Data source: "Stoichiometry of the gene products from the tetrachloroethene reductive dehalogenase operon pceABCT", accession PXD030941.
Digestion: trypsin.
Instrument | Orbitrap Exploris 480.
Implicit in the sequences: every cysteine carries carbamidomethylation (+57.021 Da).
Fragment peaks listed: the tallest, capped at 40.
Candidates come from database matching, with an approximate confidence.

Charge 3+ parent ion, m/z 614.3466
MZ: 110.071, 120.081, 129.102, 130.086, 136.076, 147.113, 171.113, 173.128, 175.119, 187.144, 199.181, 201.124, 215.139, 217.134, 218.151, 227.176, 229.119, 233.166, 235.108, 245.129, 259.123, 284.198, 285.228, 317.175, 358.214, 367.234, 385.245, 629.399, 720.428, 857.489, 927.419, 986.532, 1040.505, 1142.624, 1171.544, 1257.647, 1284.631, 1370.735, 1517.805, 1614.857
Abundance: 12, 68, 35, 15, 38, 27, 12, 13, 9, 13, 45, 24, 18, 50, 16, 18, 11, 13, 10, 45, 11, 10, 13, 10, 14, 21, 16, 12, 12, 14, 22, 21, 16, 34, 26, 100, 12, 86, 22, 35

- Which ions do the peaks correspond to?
  y1 147.113 | y2 218.151 | y6 720.428 | y7 857.489 | y8 986.532 | y10 1142.624 | y11 1257.647 | y12 1370.735 | y13 1517.805 | y14 1614.857 | b2 227.176 | y1-H2O 129.102 | y1-NH3 130.086 | y2-NH3 201.124 | a2 199.181 | int PF-CO 217.134 | int LN(deam) 229.119 | int PF 245.129 | int LPF 358.214 | immonium H 110.071 | immonium F 120.081

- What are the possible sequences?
    ILPFLN(deam)GVEHFEILAK | 99%

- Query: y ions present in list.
  y1, y2, y6, y7, y8, y10, y11, y12, y13 and y14.

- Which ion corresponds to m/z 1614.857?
  m/z 1614.857, ion y14, the last 14 residues (PFLNGVEHFEILAK), charge 1+.

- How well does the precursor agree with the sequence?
  With a calculated m/z of 614.3451, the error comes to +2.4 ppm.